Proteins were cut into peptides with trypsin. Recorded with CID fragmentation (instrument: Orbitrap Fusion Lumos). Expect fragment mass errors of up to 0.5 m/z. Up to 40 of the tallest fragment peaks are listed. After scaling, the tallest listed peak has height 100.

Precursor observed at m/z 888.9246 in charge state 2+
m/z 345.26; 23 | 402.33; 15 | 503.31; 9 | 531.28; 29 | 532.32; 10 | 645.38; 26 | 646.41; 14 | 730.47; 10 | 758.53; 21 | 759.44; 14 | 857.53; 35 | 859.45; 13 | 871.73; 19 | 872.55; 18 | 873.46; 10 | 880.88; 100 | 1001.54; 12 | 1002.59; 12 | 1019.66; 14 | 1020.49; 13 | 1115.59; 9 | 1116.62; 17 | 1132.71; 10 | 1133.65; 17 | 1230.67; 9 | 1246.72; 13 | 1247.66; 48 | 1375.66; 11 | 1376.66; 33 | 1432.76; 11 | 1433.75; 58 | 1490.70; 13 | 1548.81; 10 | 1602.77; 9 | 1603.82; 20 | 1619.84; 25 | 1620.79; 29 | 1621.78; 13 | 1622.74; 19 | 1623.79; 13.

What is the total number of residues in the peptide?
The peptide has 13 residues.

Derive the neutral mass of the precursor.
1775.835 Da, found by subtracting 1.00728 from the m/z and multiplying the difference by 2.

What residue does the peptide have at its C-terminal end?
It is arginine (R).

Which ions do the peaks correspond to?
1019.66: y8, 1132.71: y9 +L, 1246.72: y10 +N, 1432.76: y12 +GE, 345.26: b1 +(+229.16)-D, 645.38: b4 +GEN, 758.53: b5 +L, 1001.54: b7 +EN, 1115.59: b8 +N, 1602.77: b12, 1002.59: y8-NH3, 503.31: a3, 730.47: a5, 402.33: b2 or y3, 531.28: y4 or b3, 1375.66: b10 or y11, 880.88: parent-NH3++, 646.41: b4 M+1

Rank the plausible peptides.
(+229.16)-DGENLENNMENLR (0.99)